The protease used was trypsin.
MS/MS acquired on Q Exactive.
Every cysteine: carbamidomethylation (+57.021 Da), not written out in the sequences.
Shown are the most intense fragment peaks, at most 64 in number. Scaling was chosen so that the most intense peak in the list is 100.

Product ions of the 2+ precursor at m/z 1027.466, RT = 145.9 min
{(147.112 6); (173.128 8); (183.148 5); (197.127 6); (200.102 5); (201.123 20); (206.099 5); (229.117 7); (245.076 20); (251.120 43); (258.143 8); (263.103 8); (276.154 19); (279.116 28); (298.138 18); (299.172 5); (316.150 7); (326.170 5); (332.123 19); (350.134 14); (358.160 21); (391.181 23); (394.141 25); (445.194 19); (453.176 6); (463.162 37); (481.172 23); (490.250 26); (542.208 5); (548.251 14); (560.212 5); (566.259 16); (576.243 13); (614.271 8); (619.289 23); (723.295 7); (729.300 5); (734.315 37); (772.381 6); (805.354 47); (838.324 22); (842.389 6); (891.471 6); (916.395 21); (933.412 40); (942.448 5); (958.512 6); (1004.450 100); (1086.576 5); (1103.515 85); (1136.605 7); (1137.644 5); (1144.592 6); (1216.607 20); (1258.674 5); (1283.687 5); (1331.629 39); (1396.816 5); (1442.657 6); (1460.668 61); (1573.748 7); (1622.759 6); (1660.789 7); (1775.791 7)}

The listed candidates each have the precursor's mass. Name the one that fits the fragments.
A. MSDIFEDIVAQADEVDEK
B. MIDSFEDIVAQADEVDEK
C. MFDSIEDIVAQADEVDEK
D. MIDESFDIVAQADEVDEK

Selected: C, MFDSIEDIVAQADEVDEK. The counts of b and y ions that match are 15 for A, 15 for B, 20 for C and 15 for D.

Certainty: secure, 99%
Explained peaks: {"147.112": "y1+", "173.128": "int(SI-CO)", "200.102": "int(AQ)", "201.123": "int(SI)", "229.117": "int(DI)", "245.076": "int(ED)", "251.120": "a2+", "258.143": "y2-H2O+", "263.103": "int(FD)", "276.154": "y2+", "279.116": "b2+", "298.138": "int(DSI-H2O)", "299.172": "int(VAQ)", "316.150": "int(DSI)", "332.123": "int(FDS-H2O)", "350.134": "int(FDS)", "358.160": "int(IED)", "391.181": "y3+", "394.141": "b3+", "445.194": "int(DSIE)", "453.176": "a4+", "463.162": "b4-H2O+", "481.172": "b4+", "490.250": "y4+", "576.243": "b5-H2O+", "619.289": "y5+", "723.295": "b6+", "734.315": "y6+", "805.354": "y7+", "838.324": "b7+", "933.412": "y8+", "1004.450": "y9+", "1103.515": "y10+", "1216.607": "y11+", "1331.629": "y12+", "1442.657": "y13-H2O+", "1460.668": "y13+", "1573.748": "y14+", "1660.789": "y15+"}